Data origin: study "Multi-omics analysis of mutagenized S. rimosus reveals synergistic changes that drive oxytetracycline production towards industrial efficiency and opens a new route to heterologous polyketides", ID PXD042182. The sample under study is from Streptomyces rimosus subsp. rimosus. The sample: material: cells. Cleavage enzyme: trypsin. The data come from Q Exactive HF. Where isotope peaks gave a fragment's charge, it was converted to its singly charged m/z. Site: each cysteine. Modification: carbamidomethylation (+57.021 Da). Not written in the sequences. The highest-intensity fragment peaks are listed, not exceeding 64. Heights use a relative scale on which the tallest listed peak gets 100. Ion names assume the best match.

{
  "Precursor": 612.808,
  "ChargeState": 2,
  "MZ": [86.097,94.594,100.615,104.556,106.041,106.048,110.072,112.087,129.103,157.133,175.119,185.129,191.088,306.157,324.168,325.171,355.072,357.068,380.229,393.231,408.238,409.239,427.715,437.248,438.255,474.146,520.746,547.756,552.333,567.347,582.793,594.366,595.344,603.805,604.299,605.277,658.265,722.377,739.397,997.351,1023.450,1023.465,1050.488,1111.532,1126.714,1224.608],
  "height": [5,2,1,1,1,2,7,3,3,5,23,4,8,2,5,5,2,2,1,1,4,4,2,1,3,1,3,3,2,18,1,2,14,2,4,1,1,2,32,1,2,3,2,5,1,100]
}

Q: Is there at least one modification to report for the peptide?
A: No, none.

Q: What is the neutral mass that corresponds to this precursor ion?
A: 1223.601 Da, calculated as (m/z − 1.00728) × 2.

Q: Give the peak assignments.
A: prec at 1224.608, y6 at 739.397, y1 at 175.119, y4 at 567.347, immonium H at 110.072, immonium L/I at 86.097, y10 at 1111.532, a2 at 157.133, prec-NH3++ at 604.299, b2 at 185.129, immonium R-NH3 at 112.087, y9-NH3 at 1023.465, y10-NH3++ at 547.756, y9++ at 520.746, b10 at 1050.488, prec-H2O++ at 603.805, y6-NH3 at 722.377, y7++ at 427.715, b7 at 658.265

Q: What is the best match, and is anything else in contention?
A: LAGEDGDVHRR (99%)

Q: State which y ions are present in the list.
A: y1, y4, y6, y7, y9 and y10.

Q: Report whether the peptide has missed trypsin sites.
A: 1 found, after R10.